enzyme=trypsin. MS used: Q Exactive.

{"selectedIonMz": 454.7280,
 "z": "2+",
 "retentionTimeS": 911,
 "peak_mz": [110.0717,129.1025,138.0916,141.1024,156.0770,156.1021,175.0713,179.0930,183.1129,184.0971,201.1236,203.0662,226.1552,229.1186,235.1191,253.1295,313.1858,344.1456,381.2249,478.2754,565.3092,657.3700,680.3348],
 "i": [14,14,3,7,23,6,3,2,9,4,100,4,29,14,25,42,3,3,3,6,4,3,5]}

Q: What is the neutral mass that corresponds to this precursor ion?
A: 907.441 Da; that is (m/z − 1.00728) times 2.

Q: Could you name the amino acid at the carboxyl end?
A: H (histidine).

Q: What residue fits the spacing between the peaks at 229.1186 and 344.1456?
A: The match is aspartate (D): gap 115.0270, residue mass 115.0269.

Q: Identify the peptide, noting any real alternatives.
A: DLDSPKPH, 99%

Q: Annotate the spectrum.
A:
ion	m/z
imm H	110.0717
y1	156.0770
int(DS-CO)	175.0713
a2	201.1236
int(DS)	203.0662
int(PK)	226.1552
b2	229.1186
y2-H2O	235.1191
y2	253.1295
int(SPK)	313.1858
b3	344.1456
y3	381.2249
y4	478.2754
y5	565.3092
y6	680.3348

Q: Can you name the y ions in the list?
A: y1, y2, y3, y4, y5 and y6.

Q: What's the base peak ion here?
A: For m/z 201.1236, the assignment is a2: the first 2 residues (DL), charge 1+, minus CO.

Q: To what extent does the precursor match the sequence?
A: +1.7 ppm, based on a calculated m/z of 454.7272.

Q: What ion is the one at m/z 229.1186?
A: At m/z 229.1186: b2, corresponding to the first 2 residues (DL), charge 1+.